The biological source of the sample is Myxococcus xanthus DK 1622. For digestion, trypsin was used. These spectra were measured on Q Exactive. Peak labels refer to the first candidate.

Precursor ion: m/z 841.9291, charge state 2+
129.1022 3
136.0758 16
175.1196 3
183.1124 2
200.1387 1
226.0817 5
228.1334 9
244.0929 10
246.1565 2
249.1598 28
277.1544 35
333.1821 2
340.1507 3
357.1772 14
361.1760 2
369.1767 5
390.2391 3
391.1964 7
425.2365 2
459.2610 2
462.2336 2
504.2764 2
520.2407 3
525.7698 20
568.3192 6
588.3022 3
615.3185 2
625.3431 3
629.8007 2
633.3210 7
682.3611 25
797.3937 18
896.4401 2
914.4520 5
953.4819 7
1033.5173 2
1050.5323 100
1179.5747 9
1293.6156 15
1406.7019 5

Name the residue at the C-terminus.
Arginine (R).

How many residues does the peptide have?
Length: 16 residues.

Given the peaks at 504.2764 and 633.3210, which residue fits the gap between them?
Taking the difference yields 129.0446, in agreement with glutamate (E), residue mass 129.0426.

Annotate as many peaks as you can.
175.12 = y1, 246.16 = y2, 568.32 = y5, 625.34 = y6, 682.36 = y7, 797.39 = y8, 953.48 = y10, 1050.53 = y11, 525.77 = y11++, 1179.57 = y12, 1293.62 = y13, 1406.70 = y14, 277.15 = b2, 390.24 = b3, 504.28 = b4, 633.32 = b5, 1033.52 = y11-NH3, 615.32 = b5-H2O, 249.16 = a2, 200.14 = LN-CO internal, 226.08 = NE-H2O internal, 228.13 = LN internal, 244.09 = NE internal, 357.18 = LNE internal, 369.18 = PGVD internal, 391.20 = YLN internal, 520.24 = YLNE internal, 136.08 = Imm-Y

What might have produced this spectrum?
  LYLNEPGVDGGPPQAR (confident)

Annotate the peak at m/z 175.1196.
At m/z 175.1196: y1, corresponding to the last residue (R), charge 1+.